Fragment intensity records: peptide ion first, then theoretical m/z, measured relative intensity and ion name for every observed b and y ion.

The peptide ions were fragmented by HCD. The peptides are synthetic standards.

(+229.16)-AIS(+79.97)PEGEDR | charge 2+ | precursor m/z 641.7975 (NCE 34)
175.119; 6001 y1 / 290.146; 4199 y2 / 301.207; 3401 b1 / 414.291; 2200 b2 / 419.188; 200 y3 / 476.210; 3899 y4
581.290; 300 b3 / 605.253; 200 y5 / 702.305; 10000 y6 / 807.385; 500 b5 / 869.304; 100 y7 / 993.449; 400 b7
1108.476; 400 b8

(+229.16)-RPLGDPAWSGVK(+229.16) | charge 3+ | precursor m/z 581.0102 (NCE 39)
327.218; 200 b4++ / 376.276; 1600 y1 / 384.732; 10000 b5++ / 386.271; 400 b1 / 433.258; 600 b6++ / 468.777; 800 b7++
475.344; 400 y2 / 532.366; 1500 y3 / 561.817; 300 b8++ / 605.333; 200 b9++ / 619.398; 2200 y4 / 633.843; 200 b10++
768.457; 1000 b5 / 805.477; 600 y5 / 876.514; 100 y6 / 936.546; 500 b7 / 973.567; 900 y7

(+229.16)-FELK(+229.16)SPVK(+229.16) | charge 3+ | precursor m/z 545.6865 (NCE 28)
376.276; 2600 y1 / 377.239; 1400 b1 / 475.344; 1000 y2 / 488.815; 6401 b4++ / 506.281; 4399 b2 / 508.847; 3101 y5++
532.331; 10000 b5++ / 565.389; 8198 y6++ / 572.397; 4700 y3 / 629.910; 3799 y7++ / 630.392; 4600 b7++ / 659.429; 3999 y4

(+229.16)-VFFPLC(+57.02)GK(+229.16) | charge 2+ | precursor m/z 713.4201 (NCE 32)
329.239; 5200 b1 / 376.276; 500 y1 / 402.236; 700 y5++ / 433.297; 1300 y2 / 475.770; 300 y6++ / 476.307; 4900 b2
593.328; 1899 y3 / 623.375; 5498 b3 / 706.412; 700 y4 / 720.428; 200 b4 / 803.465; 10000 y5 / 833.512; 600 b5
950.533; 3000 y6 / 993.543; 400 b6 / 1050.564; 200 b7 / 1097.602; 4500 y7

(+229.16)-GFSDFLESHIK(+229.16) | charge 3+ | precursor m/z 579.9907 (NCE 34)
287.192; 200 b1 / 313.713; 4600 y3++ / 357.229; 4299 y4++ / 376.276; 10000 y1 / 421.750; 800 y5++ / 434.260; 300 b2
478.292; 600 y6++ / 489.360; 9800 y2 / 521.292; 200 b3 / 551.827; 1500 y7++ / 609.340; 100 y8++ / 625.306; 1899 b9++
626.419; 2900 y3 / 636.319; 6299 b4 / 652.856; 200 y9++ / 681.848; 600 b10++ / 713.451; 2800 y4 / 726.390; 100 y10++
783.387; 5698 b5 / 842.493; 1500 y5 / 896.472; 2500 b6 / 955.577; 200 y6 / 1025.514; 2800 b7 / 1112.546; 2500 b8
1249.605; 100 b9